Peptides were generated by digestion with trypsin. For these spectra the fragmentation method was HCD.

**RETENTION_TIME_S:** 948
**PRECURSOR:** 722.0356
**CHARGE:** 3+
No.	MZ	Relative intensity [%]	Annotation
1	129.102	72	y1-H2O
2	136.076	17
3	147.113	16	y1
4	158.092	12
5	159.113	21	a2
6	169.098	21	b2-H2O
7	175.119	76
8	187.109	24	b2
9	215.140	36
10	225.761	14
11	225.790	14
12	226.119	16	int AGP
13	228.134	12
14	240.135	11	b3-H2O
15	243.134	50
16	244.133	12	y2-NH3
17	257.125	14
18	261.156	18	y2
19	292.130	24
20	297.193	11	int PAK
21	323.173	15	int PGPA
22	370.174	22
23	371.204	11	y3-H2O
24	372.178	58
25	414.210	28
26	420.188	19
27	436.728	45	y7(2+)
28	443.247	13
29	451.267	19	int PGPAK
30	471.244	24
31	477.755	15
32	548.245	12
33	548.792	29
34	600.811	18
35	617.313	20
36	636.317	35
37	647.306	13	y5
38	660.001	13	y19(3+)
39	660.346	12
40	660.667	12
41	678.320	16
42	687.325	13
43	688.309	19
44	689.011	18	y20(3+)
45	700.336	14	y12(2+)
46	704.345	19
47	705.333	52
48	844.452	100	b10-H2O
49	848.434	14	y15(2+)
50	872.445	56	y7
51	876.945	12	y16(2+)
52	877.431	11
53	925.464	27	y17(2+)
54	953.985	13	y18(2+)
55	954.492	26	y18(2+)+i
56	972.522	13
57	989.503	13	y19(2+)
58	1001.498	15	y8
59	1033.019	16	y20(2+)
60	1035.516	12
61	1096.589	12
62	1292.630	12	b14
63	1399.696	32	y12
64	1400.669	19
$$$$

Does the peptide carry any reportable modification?
No, there is none to report.

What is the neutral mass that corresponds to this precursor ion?
By the relation M = (m/z − 1.00728) × 3, M is 2163.085 Da.

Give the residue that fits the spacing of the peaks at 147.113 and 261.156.
gap=114.043; residue=asparagine (N); residue mass=114.043

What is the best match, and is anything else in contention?
VSAGPGPAKPETAEPKEEQNK
Match probability: 99%